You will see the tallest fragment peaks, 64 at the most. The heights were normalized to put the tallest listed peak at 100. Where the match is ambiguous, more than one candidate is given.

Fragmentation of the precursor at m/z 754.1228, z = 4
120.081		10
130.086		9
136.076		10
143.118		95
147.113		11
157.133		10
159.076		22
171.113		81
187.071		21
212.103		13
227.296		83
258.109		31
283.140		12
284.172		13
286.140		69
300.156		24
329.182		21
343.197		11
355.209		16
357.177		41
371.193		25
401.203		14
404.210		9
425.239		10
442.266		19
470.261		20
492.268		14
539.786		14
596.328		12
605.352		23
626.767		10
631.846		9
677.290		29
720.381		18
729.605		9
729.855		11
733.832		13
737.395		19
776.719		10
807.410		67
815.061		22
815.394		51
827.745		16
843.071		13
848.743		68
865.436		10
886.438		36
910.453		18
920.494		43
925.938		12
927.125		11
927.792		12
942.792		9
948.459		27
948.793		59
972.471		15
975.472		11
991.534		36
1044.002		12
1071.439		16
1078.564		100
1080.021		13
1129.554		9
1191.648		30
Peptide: VADALTN(+0.98)AVAHVDDM(+15.99)PNALSALSDLHAHK - medium, 80%
Peak annotations: 130.086: y1-NH3, 143.118: a2, 147.113: y1, 159.076: internal-SA, 171.113: b2, 187.071: internal-AD, 212.103: internal-PN, 258.109: internal-ADA, 283.140: internal-PNA, 284.172: y2, 286.140: b3, 300.156: internal-DAL, 329.182: a4, 343.197: internal-ALSA, 355.209: y3, 357.177: b4, 371.193: internal-ADAL, 401.203: internal-DALT, 404.210: y7 2+, 442.266: a5, 470.261: b5, 492.268: y4, 539.786: y10 2+, 596.328: y11 2+, 605.352: y5, 631.846: y12 2+, 720.381: y6, 737.395: y14 2+, 776.719: y22 3+, 807.410: y7, 815.061: y23 3+, 815.394: y23 3+ isotope, 848.743: y24 3+, 886.438: y25 3+, 910.453: b10-NH3, 920.494: y8, 925.938: y17 2+, 948.459: y27 3+, 948.793: y27 3+ isotope, 975.472: y18 2+, 991.534: y9, 1044.002: y19 2+, 1078.564: y10, 1191.648: y11

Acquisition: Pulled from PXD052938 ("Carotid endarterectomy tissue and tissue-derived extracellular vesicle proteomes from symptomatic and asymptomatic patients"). This sample is of Homo sapiens origin. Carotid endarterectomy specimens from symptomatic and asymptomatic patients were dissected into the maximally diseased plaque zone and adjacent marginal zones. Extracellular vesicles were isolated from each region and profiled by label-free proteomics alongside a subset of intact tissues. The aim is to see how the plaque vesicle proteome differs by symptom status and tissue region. Tissue was pulverised and extracted in RIPA buffer. EVs were isolated by collagenase digestion, size exclusion chromatography and density gradient ultracentrifugation. Digestion used the PreOmics iST kit (Lys-C/trypsin). Label-free LC-MS/MS was run on an Orbitrap Exploris 480. Digest: trypsin. Instrument: Orbitrap Exploris 480, HCD.